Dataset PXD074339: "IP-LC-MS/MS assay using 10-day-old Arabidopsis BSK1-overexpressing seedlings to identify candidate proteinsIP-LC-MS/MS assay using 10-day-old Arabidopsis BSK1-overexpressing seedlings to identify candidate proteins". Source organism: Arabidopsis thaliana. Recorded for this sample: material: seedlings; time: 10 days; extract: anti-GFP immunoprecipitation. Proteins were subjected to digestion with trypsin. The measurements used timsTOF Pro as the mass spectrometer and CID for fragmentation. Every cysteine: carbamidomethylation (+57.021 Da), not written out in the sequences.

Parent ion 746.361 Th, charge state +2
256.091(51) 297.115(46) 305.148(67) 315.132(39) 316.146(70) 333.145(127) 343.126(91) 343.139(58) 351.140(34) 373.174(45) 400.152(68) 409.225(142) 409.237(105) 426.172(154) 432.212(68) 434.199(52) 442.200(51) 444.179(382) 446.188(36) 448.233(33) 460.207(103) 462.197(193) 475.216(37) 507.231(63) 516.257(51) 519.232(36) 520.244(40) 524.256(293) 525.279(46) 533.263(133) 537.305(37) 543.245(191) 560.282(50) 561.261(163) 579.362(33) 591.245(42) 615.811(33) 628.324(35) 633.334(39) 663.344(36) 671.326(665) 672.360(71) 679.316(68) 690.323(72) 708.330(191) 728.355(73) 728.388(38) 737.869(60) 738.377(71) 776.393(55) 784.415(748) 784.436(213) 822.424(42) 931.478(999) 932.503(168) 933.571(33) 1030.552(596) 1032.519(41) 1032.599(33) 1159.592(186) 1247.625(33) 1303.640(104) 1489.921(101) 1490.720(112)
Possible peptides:
1. TSGSEVFLFDYAR 99%
Molecular formula: C68H98N16O22; Calculated monoisotopic mass: 1490.7042 Da; Neutral mass: 1490.707 Da
Peak annotations:
256.091(51)(unassigned) 297.115(46)(unassigned) 305.148(67)(a4) 315.132(39)(b4-H2O) 316.146(70)(unassigned) 333.145(127)(b4) 343.126(91)(unassigned) 343.139(58)(unassigned) 351.140(34)(unassigned) 373.174(45)(internal GSEV) 400.152(68)(unassigned) 409.225(142)(y3) 409.237(105)(unassigned) 426.172(154)(internal FDY) 432.212(68)(unassigned) 434.199(52)(unassigned) 442.200(51)(unassigned) 444.179(382)(b5-H2O) 446.188(36)(unassigned) 448.233(33)(unassigned) 460.207(103)(unassigned) 462.197(193)(b5) 475.216(37)(unassigned) 507.231(63)(y4-NH3) 516.257(51)(unassigned) 519.232(36)(unassigned) 520.244(40)(unassigned) 524.256(293)(y4) 525.279(46)(unassigned) 533.263(133)(a6) 537.305(37)(unassigned) 543.245(191)(b6-H2O) 560.282(50)(unassigned) 561.261(163)(b6) 579.362(33)(unassigned) 591.245(42)(unassigned) 615.811(33)(unassigned) 628.324(35)(unassigned) 633.334(39)(unassigned) 663.344(36)(unassigned) 671.326(665)(y5) 672.360(71)(unassigned) 679.316(68)(unassigned) 690.323(72)(b7-H2O) 708.330(191)(b7) 728.355(73)(unassigned) 728.388(38)(unassigned) 737.869(60)(unassigned) 738.377(71)(unassigned) 776.393(55)(unassigned) 784.415(748)(y6) 784.436(213)(unassigned) 822.424(42)(unassigned) 931.478(999)(y7) 932.503(168)(unassigned) 933.571(33)(unassigned) 1030.552(596)(y8) 1032.519(41)(unassigned) 1032.599(33)(unassigned) 1159.592(186)(y9) 1247.625(33)(unassigned) 1303.640(104)(y11) 1489.921(101)(unassigned) 1490.720(112)(unassigned)